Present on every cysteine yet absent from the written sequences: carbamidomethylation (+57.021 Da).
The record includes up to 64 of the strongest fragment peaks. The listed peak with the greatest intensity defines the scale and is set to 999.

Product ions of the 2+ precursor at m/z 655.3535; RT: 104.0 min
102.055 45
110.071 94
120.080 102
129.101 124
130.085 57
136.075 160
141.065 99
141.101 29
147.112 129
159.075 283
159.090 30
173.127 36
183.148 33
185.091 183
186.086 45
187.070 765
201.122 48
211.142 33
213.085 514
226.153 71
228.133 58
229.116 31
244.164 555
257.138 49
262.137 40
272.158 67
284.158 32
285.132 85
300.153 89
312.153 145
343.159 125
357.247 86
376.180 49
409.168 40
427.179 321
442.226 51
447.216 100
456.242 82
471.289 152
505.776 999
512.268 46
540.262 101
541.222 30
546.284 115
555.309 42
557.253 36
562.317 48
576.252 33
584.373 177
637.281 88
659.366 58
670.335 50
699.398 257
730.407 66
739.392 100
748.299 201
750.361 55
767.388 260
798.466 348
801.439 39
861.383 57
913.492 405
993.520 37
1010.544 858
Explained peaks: immonium E = 102.055 | y1-H2O = 129.101 | y1-NH3 = 130.085 | y1 = 147.112 | a2 = 159.075 | int IP-CO = 183.148 | int PD-CO = 185.091 | b2 = 187.070 | int DI-CO = 201.122 | int IP = 211.142 | int PD = 213.085 | y2-H2O = 226.153 | int IN = 228.133 | int DI = 229.116 | y2 = 244.164 | a3 = 272.158 | b3 = 300.153 | int PDV = 312.153 | int DIN = 343.159 | y3 = 357.247 | int PDVD = 427.179 | int VDIN = 442.226 | int DINL = 456.242 | y4 = 471.289 | y9^2+ = 505.776 | int PDVDI = 540.262 | y10^2+ = 562.317 | y5 = 584.373 | y6 = 699.398 | y7 = 798.466 | y8 = 913.492 | y9-NH3 = 993.520 | y9 = 1010.544
Interpretation: GEIPDVDINLPK
Confidence: 0.99
Modifications: none
Chemical formula: C58H96N14O20
Calculated monoisotopic mass: 1308.6925 Da
Error: -0.1 ppm
Matched intensity: 76%
Cleavages seen: 10 of 11
Source protein: AHNAK nucleoprotein (AHNAK, A0A671VWS5)
Location: 2995-3006
Stretches of unproven order: G1-E2

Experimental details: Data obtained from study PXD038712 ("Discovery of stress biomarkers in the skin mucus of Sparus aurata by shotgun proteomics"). The sample analysed here came from Sparus aurata. Sample details: material: skin mucus; treatment: hypoxia. Digestion enzyme: trypsin. These spectra were measured on Q Exactive.